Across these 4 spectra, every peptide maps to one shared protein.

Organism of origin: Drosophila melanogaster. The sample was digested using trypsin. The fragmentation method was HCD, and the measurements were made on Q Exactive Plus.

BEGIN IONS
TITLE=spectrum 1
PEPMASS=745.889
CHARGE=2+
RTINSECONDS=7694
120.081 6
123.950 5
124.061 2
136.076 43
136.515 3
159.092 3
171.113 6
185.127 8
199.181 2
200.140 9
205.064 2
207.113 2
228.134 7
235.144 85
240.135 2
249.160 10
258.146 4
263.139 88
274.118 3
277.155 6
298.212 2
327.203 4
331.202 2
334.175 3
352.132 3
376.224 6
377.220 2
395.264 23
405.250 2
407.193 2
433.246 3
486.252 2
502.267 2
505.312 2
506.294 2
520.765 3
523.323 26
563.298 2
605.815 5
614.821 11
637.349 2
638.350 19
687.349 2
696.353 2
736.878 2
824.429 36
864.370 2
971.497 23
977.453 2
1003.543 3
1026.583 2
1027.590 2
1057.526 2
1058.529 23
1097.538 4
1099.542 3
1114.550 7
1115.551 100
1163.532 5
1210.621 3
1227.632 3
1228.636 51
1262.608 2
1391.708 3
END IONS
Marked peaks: {"185.13": "y1 +R[+10.0083]", "298.21": "y2 +L", "395.26": "y3 +P", "523.32": "y4 +Q", "638.35": "y5 +D", "824.43": "y6 +W", "971.50": "y7 +F", "486.25": "y7++", "1058.53": "y8 +S", "1115.55": "y9 +G", "1228.64": "y10 +I", "614.82": "y10++", "1391.71": "y11 +Y", "696.35": "y11++", "263.14": "b2 +VY", "376.22": "b3 +I", "433.25": "b4 +G", "505.31": "y4-H2O", "506.29": "y4-NH3", "520.77": "y8-H2O++", "1097.54": "y9-H2O", "1210.62": "y10-H2O", "605.82": "y10-H2O++", "687.35": "y11-H2O++", "502.27": "b5-H2O", "235.14": "a2", "405.25": "a4", "736.88": "p-H2O++", "171.11": "int. IG", "240.14": "int. IGS-H2O", "249.16": "int. YI-CO", "258.15": "int. IGS", "277.16": "int. YI", "334.18": "int. YIG", "120.08": "imm. F", "136.08": "imm. Y", "159.09": "imm. W"}
Candidate peptides:
#1 VYIGSFWDQPLR[+10.0083] 99%

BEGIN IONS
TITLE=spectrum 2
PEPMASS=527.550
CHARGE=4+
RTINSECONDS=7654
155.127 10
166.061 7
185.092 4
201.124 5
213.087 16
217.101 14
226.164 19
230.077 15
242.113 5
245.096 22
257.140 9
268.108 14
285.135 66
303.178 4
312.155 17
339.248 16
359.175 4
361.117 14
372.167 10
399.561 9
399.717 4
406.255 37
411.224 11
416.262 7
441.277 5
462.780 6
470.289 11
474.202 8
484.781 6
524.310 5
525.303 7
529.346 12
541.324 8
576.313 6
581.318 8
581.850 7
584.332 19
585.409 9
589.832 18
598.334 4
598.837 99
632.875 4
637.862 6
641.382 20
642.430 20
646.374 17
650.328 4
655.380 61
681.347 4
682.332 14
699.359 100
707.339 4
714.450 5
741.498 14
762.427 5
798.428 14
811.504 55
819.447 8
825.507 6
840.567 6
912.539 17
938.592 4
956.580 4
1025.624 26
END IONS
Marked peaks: {"155.13": "y1 +K[+8.0142]", "226.16": "y2 +A", "339.25": "y3 +L", "470.29": "y4 +M", "584.33": "y5 +N", "699.36": "y6 +D", "798.43": "y7 +V", "399.72": "y7++", "285.14": "b2 +FH", "372.17": "b3 +S", "484.78": "b8++", "541.32": "b9++ +L", "598.84": "b10++ +D", "399.56": "b10+++", "655.38": "b11++ +I", "762.43": "b13++ +VD", "819.45": "b14++ +N", "681.35": "y6-H2O", "682.33": "y6-NH3", "589.83": "b10-H2O++", "646.37": "b11-H2O++", "257.14": "a2", "201.12": "int. SL", "230.08": "int. DN", "359.18": "int. NML", "361.12": "int. DNM", "474.20": "int. DNML", "576.31": "int. PHLLD"}
Candidate peptides:
#1 FHSLK[+8.0142]PHLLDIVDNMLAK[+8.0142] 99%

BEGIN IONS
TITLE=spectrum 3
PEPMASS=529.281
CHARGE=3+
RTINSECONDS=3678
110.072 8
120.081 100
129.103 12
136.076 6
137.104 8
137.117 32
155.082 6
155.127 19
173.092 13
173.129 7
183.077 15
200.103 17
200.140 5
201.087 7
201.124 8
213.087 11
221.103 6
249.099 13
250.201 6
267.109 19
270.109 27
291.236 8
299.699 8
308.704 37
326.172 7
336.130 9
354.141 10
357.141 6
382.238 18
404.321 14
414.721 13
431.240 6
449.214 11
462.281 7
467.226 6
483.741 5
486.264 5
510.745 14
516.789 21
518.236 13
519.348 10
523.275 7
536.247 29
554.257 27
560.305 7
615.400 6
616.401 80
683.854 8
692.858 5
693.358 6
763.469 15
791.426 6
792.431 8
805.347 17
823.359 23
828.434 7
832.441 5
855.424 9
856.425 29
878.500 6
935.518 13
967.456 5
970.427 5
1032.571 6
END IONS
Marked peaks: {"155.13": "y1 +K[+8.0142]", "291.24": "y2 +K[+8.0142]", "404.32": "y3 +I", "519.35": "y4 +D", "616.40": "y5 +P", "308.70": "y5++", "763.47": "y6 +F", "382.24": "y6++", "878.50": "y7 +D", "935.52": "y8 +G", "1032.57": "y9 +P", "516.79": "y9++", "560.31": "y10++ +S", "486.26": "y13+++ +HSI", "267.11": "b2 +EH", "354.14": "b3 +S", "467.23": "b4 +I", "554.26": "b5 +S", "823.36": "b8 +PGD", "970.43": "b9 +F", "137.12": "y1-H2O", "299.70": "y5-H2O++", "431.24": "y7-NH3++", "249.10": "b2-H2O", "336.13": "b3-H2O", "449.21": "b4-H2O", "536.25": "b5-H2O", "805.35": "b8-H2O", "523.28": "p-H2O+++", "155.08": "int. PG", "173.13": "int. SI-CO", "201.12": "int. SI", "213.09": "int. PD", "250.20": "int. IK[+8.0142]", "270.11": "int. PGD", "326.17": "int. PDI", "357.14": "int. SPGD", "462.28": "int. PDIK[+8.0142]", "110.07": "imm. H", "120.08": "imm. F"}
Candidate peptides:
#1 EHSISPGDFPDIK[+8.0142]K[+8.0142] 99%

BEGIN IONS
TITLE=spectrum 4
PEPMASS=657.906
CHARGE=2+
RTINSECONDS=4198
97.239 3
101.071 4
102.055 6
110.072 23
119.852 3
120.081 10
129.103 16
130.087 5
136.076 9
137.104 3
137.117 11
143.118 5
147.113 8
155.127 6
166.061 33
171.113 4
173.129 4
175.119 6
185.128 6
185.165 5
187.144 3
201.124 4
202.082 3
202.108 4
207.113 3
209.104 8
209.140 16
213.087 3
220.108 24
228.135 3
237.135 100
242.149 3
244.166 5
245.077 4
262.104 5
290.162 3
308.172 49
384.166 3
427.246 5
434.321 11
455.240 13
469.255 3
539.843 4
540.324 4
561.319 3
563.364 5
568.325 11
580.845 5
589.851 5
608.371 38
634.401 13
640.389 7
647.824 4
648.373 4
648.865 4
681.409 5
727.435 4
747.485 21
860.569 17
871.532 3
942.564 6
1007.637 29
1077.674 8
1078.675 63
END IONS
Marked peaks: {"155.13": "y1 +K[+8.0142]", "434.32": "y3 +LR[+10.0083]", "563.36": "y4 +E", "634.40": "y5 +A", "747.49": "y6 +I", "860.57": "y7 +I", "1007.64": "y8 +F", "1078.68": "y9 +A", "539.84": "y9++", "608.37": "y10++ +H", "237.14": "b2 +VH", "308.17": "b3 +A", "455.24": "b4 +F", "568.33": "b5 +I", "681.41": "b6 +I", "580.85": "b10++", "137.12": "y1-H2O", "290.16": "b3-H2O", "209.14": "a2", "427.25": "a4", "185.13": "int. IA", "209.10": "int. HA", "469.26": "int. HAFI", "102.06": "imm. E", "110.07": "imm. H", "120.08": "imm. F"}
Candidate peptides:
#1 VHAFIIAELR[+10.0083]K[+8.0142] 99%

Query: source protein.
AT21416p (Past1, Q8T8W3).

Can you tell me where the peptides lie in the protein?
VYIGSFWDQPLR (255-266), VHAFIIAELRK (309-319), EHSISPGDFPDIKK (348-361), FHSLKPHLLDIVDNMLAK (374-391).

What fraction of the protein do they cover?
Sequence coverage is 10% (55 of 540 residues).